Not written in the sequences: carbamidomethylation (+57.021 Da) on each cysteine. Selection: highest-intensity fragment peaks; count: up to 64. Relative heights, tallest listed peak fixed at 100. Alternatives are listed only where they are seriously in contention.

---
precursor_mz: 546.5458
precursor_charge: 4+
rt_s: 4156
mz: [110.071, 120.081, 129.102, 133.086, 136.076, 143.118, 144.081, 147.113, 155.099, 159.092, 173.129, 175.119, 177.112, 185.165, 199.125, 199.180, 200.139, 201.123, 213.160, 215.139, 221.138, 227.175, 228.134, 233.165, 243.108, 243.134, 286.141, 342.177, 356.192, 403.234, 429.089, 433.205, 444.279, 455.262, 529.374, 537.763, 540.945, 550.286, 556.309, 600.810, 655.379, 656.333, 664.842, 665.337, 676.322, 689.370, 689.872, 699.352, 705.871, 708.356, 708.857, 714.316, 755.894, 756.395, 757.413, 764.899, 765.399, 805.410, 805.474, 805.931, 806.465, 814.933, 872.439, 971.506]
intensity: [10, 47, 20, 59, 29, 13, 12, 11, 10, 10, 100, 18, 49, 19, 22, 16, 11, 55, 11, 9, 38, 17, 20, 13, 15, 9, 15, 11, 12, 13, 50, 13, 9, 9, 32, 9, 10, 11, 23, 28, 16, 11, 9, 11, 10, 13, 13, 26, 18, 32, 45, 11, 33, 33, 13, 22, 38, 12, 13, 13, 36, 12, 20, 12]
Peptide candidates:
1. SIINQVLSQTQVDFANHLR - very strong, 99%
PTMs: none
Chemical formula: C95H155N29O30
Bonds covered: 11 of 18
From protein: Steroidogenic acute regulatory protein, mitochondrial (STAR, P49675)
Residues the ladder does not order: S1-I2, I3-Q5, F14-L18
Annotated peaks: 173.129 [a2], 201.123 [b2], 120.081 [immonium F], 708.857 [y12(2+) isotope], 765.399 [y13(2+) isotope], 756.395 [y13-H2O(2+) isotope], 755.894 [y13-H2O(2+)], 708.356 [y12(2+)], 600.810 [y10(2+)], 699.352 [y12-H2O(2+)], 556.309 [b5], 764.899 [y13(2+)], 872.439 [y7], 228.134 [int(IN)], 185.165 [int(VL-CO)], 175.119 [y1], 227.175 [int(II)], 655.379 [b6], 199.180 [int(II-CO)], 243.108 [int(NQ)], 757.413 [y6], 433.205 [int(VDFA)], 356.192 [int(INQ)], 971.506 [y8], 200.139 [int(IN-CO)], 550.286 [y9(2+)], 342.177 [int(NQV)], 656.333 [y11-NH3(2+)], 213.160 [int(VL)], 110.071 [immonium H], 664.842 [y11(2+)], 455.262 [int(INQV)]

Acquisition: Biological source: Homo sapiens. Sample details: clinical group: histologically normal; time: adult; material: adrenal gland; extract: SDS-PAGE gel protein fractionation; method: gel fractionation, LTQ Orbitrap Velos; fraction: 18. Digest: trypsin. How were the ions fragmented? By HCD.